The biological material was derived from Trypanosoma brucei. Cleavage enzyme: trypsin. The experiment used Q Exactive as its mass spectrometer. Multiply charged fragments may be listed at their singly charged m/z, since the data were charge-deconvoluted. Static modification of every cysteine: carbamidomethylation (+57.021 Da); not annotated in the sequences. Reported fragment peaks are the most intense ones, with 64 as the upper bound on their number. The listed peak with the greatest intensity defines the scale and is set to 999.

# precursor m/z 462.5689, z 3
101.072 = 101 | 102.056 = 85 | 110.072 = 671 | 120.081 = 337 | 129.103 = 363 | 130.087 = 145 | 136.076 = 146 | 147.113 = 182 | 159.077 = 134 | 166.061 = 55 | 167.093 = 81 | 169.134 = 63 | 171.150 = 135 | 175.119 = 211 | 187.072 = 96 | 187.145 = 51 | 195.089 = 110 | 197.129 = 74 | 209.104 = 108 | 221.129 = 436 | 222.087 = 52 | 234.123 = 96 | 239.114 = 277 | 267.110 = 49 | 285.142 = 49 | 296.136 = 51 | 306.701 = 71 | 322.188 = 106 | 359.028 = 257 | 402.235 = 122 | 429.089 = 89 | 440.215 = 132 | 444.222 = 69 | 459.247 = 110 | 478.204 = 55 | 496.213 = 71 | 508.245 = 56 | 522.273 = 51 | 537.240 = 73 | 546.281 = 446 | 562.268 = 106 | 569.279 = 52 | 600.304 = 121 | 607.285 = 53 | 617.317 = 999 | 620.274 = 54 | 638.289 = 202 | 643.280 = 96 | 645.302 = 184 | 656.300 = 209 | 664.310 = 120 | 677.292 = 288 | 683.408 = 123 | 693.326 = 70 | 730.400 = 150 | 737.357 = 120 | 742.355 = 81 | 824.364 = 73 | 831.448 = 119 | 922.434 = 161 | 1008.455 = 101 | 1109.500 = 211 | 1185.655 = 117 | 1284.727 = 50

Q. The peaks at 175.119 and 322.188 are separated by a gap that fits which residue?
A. It works out to 147.069, which fits phenylalanine (F) (residue mass 147.068).

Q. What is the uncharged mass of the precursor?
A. Take the m/z, subtract 1.00728, multiply what remains by 3, and you get 1384.685 Da.

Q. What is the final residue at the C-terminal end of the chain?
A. R (arginine).

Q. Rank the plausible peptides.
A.
1) THSTQTIASHFR | 99%

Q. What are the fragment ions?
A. y(1)+ 175.119, y(2)+ 322.188, y(3)+ 459.247, y(4)+ 546.281, y(5)+ 617.317, y(6)+ 730.400, y(7)+ 831.448, b(2)+ 239.114, b(6)+ 656.300, y(9)-NH3++ 522.273, b(5)-H2O+ 537.240, b(6)-H2O+ 638.289, int. AS 159.077, int. ASH 296.136, imm(Q) 101.072, imm(H) 110.072, imm(F) 120.081

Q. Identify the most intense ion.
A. m/z 617.317: y(5)+, the last 5 residues (ASHFR), charge 1+.